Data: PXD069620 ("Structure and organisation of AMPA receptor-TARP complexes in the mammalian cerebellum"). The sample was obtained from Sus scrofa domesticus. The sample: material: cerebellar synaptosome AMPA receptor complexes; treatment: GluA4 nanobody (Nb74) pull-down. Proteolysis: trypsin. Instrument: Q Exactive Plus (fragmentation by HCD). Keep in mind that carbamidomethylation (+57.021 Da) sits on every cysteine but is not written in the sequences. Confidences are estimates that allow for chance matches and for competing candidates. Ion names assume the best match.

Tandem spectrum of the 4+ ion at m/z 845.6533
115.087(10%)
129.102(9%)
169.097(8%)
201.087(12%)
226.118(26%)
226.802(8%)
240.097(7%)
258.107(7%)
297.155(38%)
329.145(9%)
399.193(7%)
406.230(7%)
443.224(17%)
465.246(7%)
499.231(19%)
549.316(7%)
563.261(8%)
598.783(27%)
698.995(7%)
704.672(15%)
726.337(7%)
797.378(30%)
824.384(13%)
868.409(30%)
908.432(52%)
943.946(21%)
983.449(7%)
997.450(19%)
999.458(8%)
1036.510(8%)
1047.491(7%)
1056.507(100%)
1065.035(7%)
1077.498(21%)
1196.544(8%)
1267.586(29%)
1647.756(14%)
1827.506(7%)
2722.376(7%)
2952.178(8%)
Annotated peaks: {"406.23": "y4", "1077.50": "y11", "1647.76": "y16", "824.38": "y16^2", "908.43": "y18^2", "943.95": "y19^2", "1056.51": "y21^2", "704.67": "y21^3", "443.22": "b5", "726.34": "b8", "797.38": "b9", "399.19": "b9^2", "868.41": "b10", "997.45": "b11", "499.23": "b11^2", "563.26": "b12^2", "1196.54": "b13", "598.78": "b13^2", "1267.59": "b14", "129.10": "y1-18", "999.46": "y20-17^2", "1047.49": "y21-18^2", "169.10": "b2-17", "297.16": "b3-18", "201.09": "internal AE", "226.12": "internal PQ", "240.10": "internal EQ-18", "258.11": "internal EQ", "329.15": "internal AEQ", "465.25": "internal PQAPA"}
Sequence: KGEGAPDAAAEQAAPQAPAPSEEKPGSAETESATK picked at isotope +1, probability 0.90
Modified residues: none | Chemical formula: C140H224N40O57 | Calculated monoisotopic mass: 3377.5859 Da | Share of listed intensity explained: 88% | Bond coverage: 13 of 34 | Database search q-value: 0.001 | Order not shown by the fragments: K1-A5, P6-A8, P15-Q16, P18-A19, P20-K24, P25-E31, S32-K35